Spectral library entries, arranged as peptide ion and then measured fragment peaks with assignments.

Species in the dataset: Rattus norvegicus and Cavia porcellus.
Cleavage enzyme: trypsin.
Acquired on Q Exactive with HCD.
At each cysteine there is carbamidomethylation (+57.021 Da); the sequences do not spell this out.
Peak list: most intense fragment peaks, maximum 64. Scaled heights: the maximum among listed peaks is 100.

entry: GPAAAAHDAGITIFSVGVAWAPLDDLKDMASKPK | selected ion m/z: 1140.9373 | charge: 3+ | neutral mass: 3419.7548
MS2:
244.1664 55 y(2)
297.1579 14 b(4)
325.1875 14
326.1714 31 int(PLD)
330.1836 13
441.1979 44 int(PLDD)
508.2534 46 b(12)-H2O++
517.2564 29 b(12)++
526.2932 19
554.2822 22 int(PLDDL)
564.7950 25 b(13)-H2O++
576.2950 17 b(7)
625.3195 20
647.3327 14 b(14)++
661.3698 33 y(6)
682.3701 23
691.3192 28 b(8)
703.3463 13
729.3944 28 y(13)++
762.3557 33 b(9)
774.4217 15
776.4014 25 y(7)
779.3928 24
797.4051 23
819.3761 32 b(10)
878.4475 17
889.4556 15
904.4792 31
906.4730 13
928.4508 19
932.4630 78 b(11)
958.4869 15
977.4708 14
989.4845 18
999.4838 43
1004.4854 13
1015.5004 60 b(12)-H2O
1017.5828 29 y(9)
1033.5100 60 b(12)
1070.5259 15
1086.5209 30
1118.5754 14
1128.5820 28 b(13)-H2O
1132.6064 23 y(10)
1135.5490 30
1146.5964 50 b(13)
1196.6107 13
1214.6156 51
1247.6429 19 y(11)
1248.6383 21 y(11) isotope
1284.7039 22
1285.6672 24
1293.6621 27 b(14)
1362.6956 18 b(15)-H2O
1371.6854 17
1439.7649 19 y(13)-H2O
1457.7704 99 y(13)
1461.7434 15 b(16)-H2O
1528.8081 31 y(14)
1536.7939 16 b(17)
1609.8008 100
1706.8790 13 b(19)
1714.8925 22 y(15)
1785.9277 21 y(16)
Confidence: 99%

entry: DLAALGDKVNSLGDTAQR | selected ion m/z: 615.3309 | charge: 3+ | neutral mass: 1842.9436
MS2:
129.1029 58
130.0872 16
136.0763 31
141.1030 12
143.1186 10
147.1135 28
155.0822 12
157.1342 10
158.0928 11 y(1)-NH3
169.0977 13
169.1342 14
171.1138 10
175.1198 53 y(1)
183.1136 14
183.1497 13
185.1660 9
186.0880 10
187.1449 13
197.1294 18
199.1815 8
200.1401 10
201.1242 100 a(2)
211.1448 9
214.1563 8
215.1396 12
218.1514 16
226.1187 11
227.0672 8
227.1405 9
229.1189 45 b(2)
242.1508 11 int(ALG)
244.0932 9
244.1665 13
268.1661 9
283.1051 14
283.1419 10
300.1569 27 b(3)
301.1192 8
301.1555 9
326.2088 8
365.2194 15
371.1939 8 b(4)
390.2120 10
464.2893 9
470.2610 9
475.2646 29 y(4)
574.3355 10
613.4099 49
647.3129 28 y(6)
650.4011 8
673.4083 18
678.3222 16
689.3637 18
760.3979 13 y(7)
802.4471 25
841.5032 12
847.4284 13 y(8)
903.4877 24
939.5067 16
940.5223 10
961.4733 36 y(9)
985.6345 11
1002.5588 9
1060.5422 15 y(10)
Confidence: 99%

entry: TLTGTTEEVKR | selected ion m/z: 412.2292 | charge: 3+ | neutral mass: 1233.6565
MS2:
86.0612 29
86.0975 100 imm. L/I
87.0562 9
92.4217 6
101.0720 46
102.0559 24 imm. E
110.0724 39
112.0879 11 imm. R-NH3
113.0720 9
115.0877 10
116.0718 7
120.0818 41
127.0876 12
129.0668 19
129.1034 72
130.0876 29
131.0821 13
136.0766 16
139.0874 6
141.0673 13
141.1031 6
143.0825 9
143.1188 21
147.1138 28
149.0245 31
155.0824 13
157.0981 8
157.1345 19
158.0937 9 y(1)-NH3
159.0777 19
169.0985 6
169.1349 7
171.0778 9
175.1203 57 y(1)
185.0931 10
187.1455 93 a(2)
197.1298 6 b(2)-H2O
201.1242 6
213.0882 7
215.1409 12 b(2)
219.1507 9
224.1050 7
226.1569 6
235.9782 27
239.9736 7
240.1368 8
242.1158 7
244.1673 12
253.9891 16
257.1631 6 y(4)-H2O++
258.1465 7
283.0236 6
292.0405 22
301.0341 17
303.2175 8 y(2)
310.0526 8
311.0539 10
402.2841 10 y(3)
451.2452 6 y(8)-H2O++
531.3293 19 y(4)
557.3013 7 b(6)-H2O
642.3293 6
660.3735 18 y(5)
761.4156 20 y(6)
Confidence: 99%

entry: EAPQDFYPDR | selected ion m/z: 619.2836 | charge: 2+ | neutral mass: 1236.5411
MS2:
86.0609 13
86.0972 100
92.4194 8
101.0716 18 imm. Q
102.0556 16 a(1)
110.0720 36
112.0875 6 imm. R-NH3
115.0872 23
116.0715 7
120.0814 35 imm. F
127.0873 11
129.0665 9
129.1030 58
130.0868 17
133.0610 9
136.0763 43 imm. Y
141.1029 7
143.0818 7
143.1185 26
147.1134 29
155.0822 15
157.1340 10
158.0927 10 y(1)-NH3
169.0980 7
169.1339 6
171.0771 18
171.1133 18
173.0926 12 a(2)
173.1290 6
175.1198 47 y(1)
181.0980 7
183.1134 8
185.1657 8
186.1248 6
187.1448 8
192.1023 9
197.1293 10
199.1811 8
200.1409 6
201.1248 10
204.1352 9
213.0871 6
215.1400 10
223.1084 6
226.0832 5
226.1196 19
228.1354 13
242.1504 6
243.1095 6
243.1352 5
244.0937 14
247.1088 9
258.1461 5
260.1981 5
272.1728 6
341.1474 21 int(PQD)
370.1731 8 y(3)-NH3
387.2010 18 y(3)
550.2612 13 y(4)
697.3326 16 y(5)
812.3604 16 y(6)
923.3929 6 y(7)-NH3
936.4697 7
940.4066 6
Confidence: 99%